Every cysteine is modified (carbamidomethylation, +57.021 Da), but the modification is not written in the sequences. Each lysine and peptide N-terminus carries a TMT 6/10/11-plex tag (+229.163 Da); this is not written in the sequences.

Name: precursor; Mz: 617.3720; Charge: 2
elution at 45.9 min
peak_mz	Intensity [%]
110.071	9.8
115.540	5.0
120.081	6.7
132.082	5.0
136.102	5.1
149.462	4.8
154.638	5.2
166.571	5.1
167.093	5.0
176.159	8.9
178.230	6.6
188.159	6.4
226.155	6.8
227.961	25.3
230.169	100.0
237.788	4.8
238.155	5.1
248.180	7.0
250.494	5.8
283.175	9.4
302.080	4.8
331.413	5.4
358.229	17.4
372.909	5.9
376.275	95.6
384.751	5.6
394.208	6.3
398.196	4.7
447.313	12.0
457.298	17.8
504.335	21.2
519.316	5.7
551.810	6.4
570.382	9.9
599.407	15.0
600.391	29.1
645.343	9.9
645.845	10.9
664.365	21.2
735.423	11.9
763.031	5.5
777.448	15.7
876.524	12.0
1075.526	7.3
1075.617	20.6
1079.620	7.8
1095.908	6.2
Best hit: QVLCGAK (very high)
Elemental formula: C48[13C]8H98N12[15N]2O14S; Mass error: -1.8 ppm; Share of listed intensity explained: 51%; Cleavages seen: 6 of 6; Source protein: Glycerol-3-phosphate dehydrogenase (Gpo1, Q7K569); Protein's organism: Drosophila melanogaster; Precursor neutral mass: 1232.729 Da; Order not fixed by the main ion series: none
Interpreted peaks: intact tag = 230.169, b1+ = 358.229, y1+ = 376.275, y2+ = 447.313, b2+ = 457.298, y3+ = 504.335, b3+ = 570.382, y4+ = 664.365, y5+ = 777.448, y6+ = 876.524

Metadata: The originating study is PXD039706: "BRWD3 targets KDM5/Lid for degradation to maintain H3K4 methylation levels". Species: Drosophila melanogaster. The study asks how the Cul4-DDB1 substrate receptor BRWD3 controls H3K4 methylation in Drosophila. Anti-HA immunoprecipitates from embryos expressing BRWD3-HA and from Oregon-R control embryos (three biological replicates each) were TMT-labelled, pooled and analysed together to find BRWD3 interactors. Experimental condition: material: embryos; time: 18-24 h after egg laying; extract: anti-HA immunoprecipitation; mixed conditions: BRWD3-HA IP and Oregon-R control IP, 3 replicates each. The protein sample was treated with trypsin for digestion. Fragmentation: HCD; instrument: Orbitrap Fusion.